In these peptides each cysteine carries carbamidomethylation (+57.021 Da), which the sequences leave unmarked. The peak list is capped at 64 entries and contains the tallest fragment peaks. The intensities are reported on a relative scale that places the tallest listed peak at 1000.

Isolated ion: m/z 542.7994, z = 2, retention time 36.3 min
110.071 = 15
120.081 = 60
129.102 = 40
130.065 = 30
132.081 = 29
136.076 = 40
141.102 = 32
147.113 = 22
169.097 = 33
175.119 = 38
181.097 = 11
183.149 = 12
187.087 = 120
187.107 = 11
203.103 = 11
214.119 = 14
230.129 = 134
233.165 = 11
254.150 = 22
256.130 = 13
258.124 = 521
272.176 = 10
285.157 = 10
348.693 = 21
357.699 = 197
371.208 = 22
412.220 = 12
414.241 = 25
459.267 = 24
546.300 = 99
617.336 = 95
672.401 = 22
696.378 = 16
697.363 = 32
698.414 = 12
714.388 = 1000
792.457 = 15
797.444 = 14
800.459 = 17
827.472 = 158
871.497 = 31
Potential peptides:
- AWLPASGVQR - 0.99
Formula: C49H77N15O13; Precursor error: +1.6 ppm; Explained intensity: 81%; Bonds covered: 6 of 9; Precursor neutral mass: 1083.584 Da
Labelled peaks: 141.102: internal PA-CO; 169.097: internal PA; 175.119: y1; 230.129: a2; 256.130: internal PAS; 258.124: b2; 285.157: internal GVQ; 348.693: y7-H2O++; 357.699: y7++; 371.208: b3; 412.220: internal PASGV; 414.241: y8++; 459.267: y4; 546.300: y5; 617.336: y6; 696.378: y7-H2O; 697.363: y7-NH3; 714.388: y7; 827.472: y8

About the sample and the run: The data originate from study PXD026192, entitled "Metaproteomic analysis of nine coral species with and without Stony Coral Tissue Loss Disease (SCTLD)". Sample details: organism: Dichocoenia stokesii; material: coral nubbin (tissue with skeleton). Digestion enzyme: trypsin. The measurements were made on Orbitrap Fusion Lumos.